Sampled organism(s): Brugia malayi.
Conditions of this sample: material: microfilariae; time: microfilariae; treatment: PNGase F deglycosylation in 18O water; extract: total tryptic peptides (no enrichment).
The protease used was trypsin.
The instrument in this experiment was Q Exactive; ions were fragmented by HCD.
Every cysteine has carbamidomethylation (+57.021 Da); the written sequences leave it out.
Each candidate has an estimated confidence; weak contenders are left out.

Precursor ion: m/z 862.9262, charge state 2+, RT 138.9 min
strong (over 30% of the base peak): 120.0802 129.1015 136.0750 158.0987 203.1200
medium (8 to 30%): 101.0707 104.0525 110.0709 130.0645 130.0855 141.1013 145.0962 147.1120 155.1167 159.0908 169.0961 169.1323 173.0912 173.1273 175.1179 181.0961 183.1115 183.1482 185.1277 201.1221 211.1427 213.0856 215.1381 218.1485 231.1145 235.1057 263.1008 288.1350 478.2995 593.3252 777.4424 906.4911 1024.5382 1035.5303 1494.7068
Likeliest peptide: MVGSDSLEEAIDFLAK, firm
Modified residues: none
Precursor mass error: +2.3 ppm
Bond coverage: 9 of 15
Protein's organism: Brugia malayi
Residues whose order the peaks leave open: M1-V2, S4-L7, A10-I11, F13-L14
Ions assigned:
m/z 147.1120: y1
m/z 218.1485: y2
m/z 478.2995: y4
m/z 593.3252: y5
m/z 777.4424: y7
m/z 906.4911: y8
m/z 1035.5303: y9
m/z 231.1145: b2
m/z 288.1350: b3
m/z 129.1015: y1-H2O
m/z 130.0855: y1-NH3
m/z 201.1221: y2-NH3
m/z 203.1200: a2
m/z 185.1277: int AI
m/z 235.1057: int DF-CO
m/z 263.1008: int DF
m/z 104.0525: imm. M
m/z 120.0802: imm. F